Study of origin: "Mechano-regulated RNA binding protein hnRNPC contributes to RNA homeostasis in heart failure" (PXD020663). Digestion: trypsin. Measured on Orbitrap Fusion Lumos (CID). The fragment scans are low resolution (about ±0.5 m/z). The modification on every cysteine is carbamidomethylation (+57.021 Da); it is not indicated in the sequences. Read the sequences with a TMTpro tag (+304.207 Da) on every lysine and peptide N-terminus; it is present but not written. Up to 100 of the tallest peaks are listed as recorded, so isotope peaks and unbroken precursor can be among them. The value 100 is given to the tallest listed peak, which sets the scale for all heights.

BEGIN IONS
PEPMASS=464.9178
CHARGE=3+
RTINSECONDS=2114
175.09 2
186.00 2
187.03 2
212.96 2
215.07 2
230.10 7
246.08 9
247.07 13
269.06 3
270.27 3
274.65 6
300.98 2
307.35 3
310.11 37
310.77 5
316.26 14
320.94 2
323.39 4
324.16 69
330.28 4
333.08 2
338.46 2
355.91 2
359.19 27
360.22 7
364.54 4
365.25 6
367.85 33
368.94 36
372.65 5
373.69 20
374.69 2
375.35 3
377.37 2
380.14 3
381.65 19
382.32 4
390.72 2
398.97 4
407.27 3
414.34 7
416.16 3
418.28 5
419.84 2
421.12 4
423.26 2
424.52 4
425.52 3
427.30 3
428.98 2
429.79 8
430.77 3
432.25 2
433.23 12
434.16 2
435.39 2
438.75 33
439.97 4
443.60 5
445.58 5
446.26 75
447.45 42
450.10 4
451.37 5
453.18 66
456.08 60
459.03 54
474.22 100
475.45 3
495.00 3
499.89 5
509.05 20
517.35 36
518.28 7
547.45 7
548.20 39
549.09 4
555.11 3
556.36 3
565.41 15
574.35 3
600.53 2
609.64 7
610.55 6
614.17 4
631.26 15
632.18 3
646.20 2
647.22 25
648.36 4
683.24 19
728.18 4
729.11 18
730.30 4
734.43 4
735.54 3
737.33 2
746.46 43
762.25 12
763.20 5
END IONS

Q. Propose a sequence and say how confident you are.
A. QDVDNASLAR
Assignment confidence: confident
Not ruled out: none

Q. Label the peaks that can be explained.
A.
175.09  y1
246.08  y2
359.19  y3
446.26  y4
517.35  y5
631.26  y6
316.26  y6²⁺
746.46  y7
373.69  y7²⁺
433.23  b1
548.20  b2
647.22  b3
762.25  b4
381.65  b4²⁺
438.75  b5²⁺
474.22  b6²⁺
429.79  b5-H2O²⁺
565.41  b8-H2O²⁺
459.03  prec-H2O³⁺
360.22  y3 iso1
434.16  b1 iso1
518.28  y5 iso1
549.09  b2 iso1
632.18  y6 iso1
648.36  b3 iso1
763.20  b4 iso1

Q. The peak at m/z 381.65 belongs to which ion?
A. Ion b4²⁺ is the peak at m/z 381.65: the first 4 residues (QDVD), charge 2+.

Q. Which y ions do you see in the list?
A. y1, y2, y3, y4, y5, y6 and y7.

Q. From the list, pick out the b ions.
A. b1, b2, b3, b4, b5 and b6.